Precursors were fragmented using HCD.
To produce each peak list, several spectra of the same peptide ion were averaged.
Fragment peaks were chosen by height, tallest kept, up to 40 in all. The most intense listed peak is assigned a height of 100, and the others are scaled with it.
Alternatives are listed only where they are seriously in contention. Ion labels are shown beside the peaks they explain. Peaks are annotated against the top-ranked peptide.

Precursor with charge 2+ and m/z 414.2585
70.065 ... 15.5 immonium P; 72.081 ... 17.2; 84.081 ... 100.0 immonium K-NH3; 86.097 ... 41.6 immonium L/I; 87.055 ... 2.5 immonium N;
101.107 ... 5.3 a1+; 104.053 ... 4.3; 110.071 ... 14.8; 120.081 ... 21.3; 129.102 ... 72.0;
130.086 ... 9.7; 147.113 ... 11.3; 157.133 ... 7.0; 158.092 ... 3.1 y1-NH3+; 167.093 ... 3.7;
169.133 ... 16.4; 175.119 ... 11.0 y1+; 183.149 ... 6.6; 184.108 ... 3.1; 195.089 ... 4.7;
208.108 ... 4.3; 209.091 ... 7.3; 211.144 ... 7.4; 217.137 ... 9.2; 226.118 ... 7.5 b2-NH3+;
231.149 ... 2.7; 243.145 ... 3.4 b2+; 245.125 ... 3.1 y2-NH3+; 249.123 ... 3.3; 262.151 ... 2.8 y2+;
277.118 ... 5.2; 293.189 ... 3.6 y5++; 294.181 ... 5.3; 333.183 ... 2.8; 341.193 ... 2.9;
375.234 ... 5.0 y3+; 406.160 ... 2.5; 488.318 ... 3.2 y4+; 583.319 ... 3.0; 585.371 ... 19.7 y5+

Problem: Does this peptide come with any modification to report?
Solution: The answer is no.

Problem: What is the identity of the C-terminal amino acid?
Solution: Arginine, written R.

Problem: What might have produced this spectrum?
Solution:
- KNPLLSR, 0.99

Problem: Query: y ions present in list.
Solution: y1, y2, y3, y4 and y5.